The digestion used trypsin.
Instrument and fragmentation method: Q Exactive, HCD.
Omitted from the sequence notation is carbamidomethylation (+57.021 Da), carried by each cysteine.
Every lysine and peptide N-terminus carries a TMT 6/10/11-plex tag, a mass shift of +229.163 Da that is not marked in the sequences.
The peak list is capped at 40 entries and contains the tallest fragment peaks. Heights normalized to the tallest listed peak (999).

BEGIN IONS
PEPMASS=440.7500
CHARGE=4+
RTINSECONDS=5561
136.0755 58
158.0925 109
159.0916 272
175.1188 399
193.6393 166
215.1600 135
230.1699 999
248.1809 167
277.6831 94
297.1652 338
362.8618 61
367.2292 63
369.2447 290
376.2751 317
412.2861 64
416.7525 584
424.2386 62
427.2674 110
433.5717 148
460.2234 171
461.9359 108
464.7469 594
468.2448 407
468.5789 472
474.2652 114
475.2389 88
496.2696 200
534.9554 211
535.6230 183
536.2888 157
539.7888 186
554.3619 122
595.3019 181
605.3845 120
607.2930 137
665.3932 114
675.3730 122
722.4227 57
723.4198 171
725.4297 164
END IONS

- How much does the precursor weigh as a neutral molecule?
  The neutral mass is 1758.971 Da, from (m/z − 1.00728) × 4.

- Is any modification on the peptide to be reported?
  Negative.

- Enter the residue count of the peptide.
  The peptide is 10 residues long.

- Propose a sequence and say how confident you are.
  RAPQMDWNRK (confident, 99%)

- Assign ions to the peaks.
  159.0916 is imm(W); 193.6393 is b(1)(2+); 230.1699 is intact tag; 277.6831 is b(3)(2+); 376.2751 is y(1); 416.7525 is y(4)(2+); 464.7469 is b(6)(2+); 474.2652 is y(5)(2+); 539.7888 is y(6)(2+); 554.3619 is b(3); 595.3019 is y(7)-NH3(2+); 665.3932 is b(4)-NH3